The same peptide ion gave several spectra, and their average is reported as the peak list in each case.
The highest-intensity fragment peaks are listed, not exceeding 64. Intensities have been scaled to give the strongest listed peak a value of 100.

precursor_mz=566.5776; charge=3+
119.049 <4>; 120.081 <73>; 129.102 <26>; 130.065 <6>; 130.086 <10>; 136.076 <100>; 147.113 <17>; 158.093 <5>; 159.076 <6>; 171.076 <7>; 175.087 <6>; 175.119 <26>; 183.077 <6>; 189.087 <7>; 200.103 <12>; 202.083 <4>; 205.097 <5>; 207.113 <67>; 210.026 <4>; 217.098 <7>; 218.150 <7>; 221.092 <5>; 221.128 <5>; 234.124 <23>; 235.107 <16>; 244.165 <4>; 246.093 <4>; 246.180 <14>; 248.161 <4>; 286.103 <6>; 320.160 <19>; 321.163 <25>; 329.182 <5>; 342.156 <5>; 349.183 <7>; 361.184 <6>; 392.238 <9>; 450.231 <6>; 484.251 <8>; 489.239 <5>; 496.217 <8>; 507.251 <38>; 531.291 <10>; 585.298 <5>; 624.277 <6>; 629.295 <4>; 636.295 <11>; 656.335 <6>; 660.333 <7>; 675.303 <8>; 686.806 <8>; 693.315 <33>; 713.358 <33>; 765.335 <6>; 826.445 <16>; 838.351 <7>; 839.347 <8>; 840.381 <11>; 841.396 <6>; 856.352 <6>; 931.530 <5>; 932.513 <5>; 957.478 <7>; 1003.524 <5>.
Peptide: LGSHNDM[Oxidation]SFGEGTSSR
Certainty: very strong
PTMs: oxidation on M7
Calculated mass: 1696.7111 Da
Intensity explained: 28%
Interpreted peaks:
120.081: F immonium
507.251: y5
693.315: y7
175.119: y1
840.381: y8
636.295: y6
675.303: y7-18
349.183: y3
450.231: y4
624.277: b6
841.396: y8 isotope
489.239: y5-18
158.093: y1-17

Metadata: The sample derives from Escherichia coli. Tandem mass spectra were obtained by HCD.